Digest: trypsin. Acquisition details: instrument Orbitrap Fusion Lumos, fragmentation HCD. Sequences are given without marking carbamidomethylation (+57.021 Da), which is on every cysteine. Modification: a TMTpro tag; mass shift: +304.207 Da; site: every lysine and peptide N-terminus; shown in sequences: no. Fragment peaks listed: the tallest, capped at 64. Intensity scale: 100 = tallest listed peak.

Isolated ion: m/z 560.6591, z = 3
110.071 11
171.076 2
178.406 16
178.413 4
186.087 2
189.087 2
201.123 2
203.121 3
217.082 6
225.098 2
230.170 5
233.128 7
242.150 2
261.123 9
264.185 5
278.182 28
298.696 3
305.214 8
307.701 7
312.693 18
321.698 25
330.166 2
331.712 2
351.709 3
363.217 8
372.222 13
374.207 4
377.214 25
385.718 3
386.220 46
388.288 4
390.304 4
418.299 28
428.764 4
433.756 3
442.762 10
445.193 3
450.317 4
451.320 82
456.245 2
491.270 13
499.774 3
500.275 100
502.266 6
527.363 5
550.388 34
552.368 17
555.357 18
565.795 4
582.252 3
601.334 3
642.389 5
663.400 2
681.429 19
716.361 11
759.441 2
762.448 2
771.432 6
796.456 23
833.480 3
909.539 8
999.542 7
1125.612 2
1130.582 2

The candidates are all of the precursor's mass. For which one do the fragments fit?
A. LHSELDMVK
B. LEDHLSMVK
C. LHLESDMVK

Select A (LHSELDMVK). Totals of matched b and y ions: 18 for A, 8 for B and 13 for C.

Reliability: confident, 99%
Fragment annotation: 500.28 is b6(2+); 451.32 is y1; 386.22 is b4(2+); 550.39 is y2; 418.30 is b1; 278.18 is b2(2+); 321.70 is b3(2+); 377.21 is b4-18(2+); 796.46 is y4; 681.43 is y3; 312.69 is b3-18(2+); 555.36 is b2; 491.27 is b6-18(2+); 110.07 is immonium H; 442.76 is b5(2+); 305.21 is cleaved tag; 909.54 is y5; 999.54 is b6; 217.08 is internal-SE; 771.43 is b4; 527.36 is a2; 642.39 is b3; 390.30 is a1; 565.80 is b7(2+); 445.19 is internal-SELD; 433.76 is b5-18(2+); 189.09 is internal-SE-28; 1130.58 is b7; 1125.61 is y7; 330.17 is internal-SEL; 225.10 is internal-HS